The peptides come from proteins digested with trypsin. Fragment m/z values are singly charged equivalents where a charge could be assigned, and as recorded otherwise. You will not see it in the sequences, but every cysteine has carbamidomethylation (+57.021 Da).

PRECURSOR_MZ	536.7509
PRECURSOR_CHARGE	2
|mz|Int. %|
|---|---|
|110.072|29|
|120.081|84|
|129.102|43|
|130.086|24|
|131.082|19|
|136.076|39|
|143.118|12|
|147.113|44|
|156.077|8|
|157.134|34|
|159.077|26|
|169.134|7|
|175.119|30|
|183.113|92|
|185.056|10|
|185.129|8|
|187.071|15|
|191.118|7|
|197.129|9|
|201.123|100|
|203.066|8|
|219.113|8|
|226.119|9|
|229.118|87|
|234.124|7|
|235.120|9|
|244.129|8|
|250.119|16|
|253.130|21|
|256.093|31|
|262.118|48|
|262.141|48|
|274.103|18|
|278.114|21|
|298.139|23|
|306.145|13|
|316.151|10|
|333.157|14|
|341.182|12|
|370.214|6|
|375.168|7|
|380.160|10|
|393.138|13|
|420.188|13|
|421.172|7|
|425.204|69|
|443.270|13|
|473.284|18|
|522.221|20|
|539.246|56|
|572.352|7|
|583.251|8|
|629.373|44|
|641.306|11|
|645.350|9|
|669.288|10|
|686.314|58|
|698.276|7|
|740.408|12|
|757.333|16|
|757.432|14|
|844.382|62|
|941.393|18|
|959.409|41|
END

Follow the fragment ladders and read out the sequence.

From precursor m/z 536.7509 and charge 2+, the neutral mass comes to 1071.487 Da.

Start at 19.018 (water plus a proton) and follow the y series from the C-terminus:
y1 147.113: +128.095 = K
y2 262.141: +115.028 = D
y3 425.204: +163.063 = Y
y4 539.246: +114.042 = N
y5 686.314: +147.068 = F
y7 844.382: +158.068 = tentatively A + S, or G + T, order unknown
y8 959.409: +115.027 = D
Delta mass, final y ion to intact peptide (MH+): 113.09 = L/I

b series, N-terminal residue first, counted from a proton (1.007):
b2 229.118: +228.111 = tentatively D + L/I, or E + V, or M + P, order unknown
b3 316.151: +87.033 = S

Joining the ladders at b 316.151 and y 686.314: 71.04 = A

We match the spectrum to LDSAFNYDK, calculated mass 1071.487 Da. The ladders do not distinguish L from I.

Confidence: 99%
Ion assignments: 147.113 y1 | 262.141 y2 | 425.204 y3 | 539.246 y4 | 686.314 y5 | 844.382 y7 | 959.409 y8 | 229.118 b2 | 316.151 b3 | 129.102 y1-H2O | 130.086 y1-NH3 | 244.129 y2-H2O | 522.221 y4-NH3 | 669.288 y5-NH3 | 941.393 y8-H2O | 298.139 b3-H2O | 201.123 a2 | 131.082 internal SA-CO | 159.077 internal SA | 185.056 internal DS-H2O | 191.118 internal AF-CO | 203.066 internal DS | 219.113 internal AF | 234.124 internal FN-CO | 250.119 internal NY-CO | 256.093 internal DSA-H2O | 262.118 internal FN | 274.103 internal DSA | 278.114 internal NY | 306.145 internal SAF | 333.157 internal AFN | 393.138 internal NYD | 420.188 internal SAFN | 421.172 internal DSAF | 120.081 imm F | 136.076 imm Y